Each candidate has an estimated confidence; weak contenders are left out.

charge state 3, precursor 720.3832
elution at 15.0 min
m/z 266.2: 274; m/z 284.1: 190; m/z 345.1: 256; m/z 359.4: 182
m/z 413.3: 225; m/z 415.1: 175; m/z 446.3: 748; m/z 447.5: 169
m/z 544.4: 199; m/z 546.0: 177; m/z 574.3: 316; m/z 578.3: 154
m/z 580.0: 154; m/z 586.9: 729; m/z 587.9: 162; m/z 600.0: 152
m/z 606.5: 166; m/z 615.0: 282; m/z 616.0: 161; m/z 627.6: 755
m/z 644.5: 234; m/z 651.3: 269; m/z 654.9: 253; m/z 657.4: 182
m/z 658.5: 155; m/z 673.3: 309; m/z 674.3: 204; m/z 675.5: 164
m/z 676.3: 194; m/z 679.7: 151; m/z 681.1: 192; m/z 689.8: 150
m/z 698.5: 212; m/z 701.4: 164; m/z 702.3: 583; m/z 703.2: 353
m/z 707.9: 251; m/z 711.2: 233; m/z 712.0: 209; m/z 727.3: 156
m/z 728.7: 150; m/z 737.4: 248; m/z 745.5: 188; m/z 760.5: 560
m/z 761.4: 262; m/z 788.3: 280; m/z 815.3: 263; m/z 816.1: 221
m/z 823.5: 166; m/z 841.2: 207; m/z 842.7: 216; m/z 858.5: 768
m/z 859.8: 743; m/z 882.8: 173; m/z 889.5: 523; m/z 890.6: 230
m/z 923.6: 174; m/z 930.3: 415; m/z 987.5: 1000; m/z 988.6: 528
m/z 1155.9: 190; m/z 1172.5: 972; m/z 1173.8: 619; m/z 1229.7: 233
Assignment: [Carbamidomethyl]-AADKSGSALEPSVESVKTGIR
Certainty: 0.40
Alternatives: none in contention
Neutral mass: 2158.128 Da
Ions assigned: 987.5 is b10; 1172.5 is y11; 858.5 is b9; 446.3 is y4; 760.5 is y7; 889.5 is y8; 574.3 is y5; 673.3 is y6; 651.3 is y12++; 815.3 is y16++; 761.4 is y7 isotope; 345.1 is y3; 707.9 is y13++; 890.6 is y8 isotope; 359.4 is y10+++; 727.3 is b8-H2O

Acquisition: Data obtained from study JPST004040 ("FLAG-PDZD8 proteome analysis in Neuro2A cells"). Taxon: Mus musculus. The study identifies proteins that co-purify with PDZD8 in mouse Neuro2A neuroblastoma cells. FLAG-PDZD8 complexes were immunopurified from cells stably expressing FLAG-PDZD8 or a control vector, separated by SDS-PAGE, and analysed by shotgun proteomics. Peptides found in the control were subtracted from those in the FLAG-PDZD8 sample. Conditions of this sample: strain: Neuro2A; material: cells; extract: anti-FLAG immunoprecipitate, SDS-PAGE gel. Peptides were produced with trypsin as the protease. Mass spectrometer LTQ Orbitrap, fragmentation CID. Fragment m/z values are accurate only to about 0.5.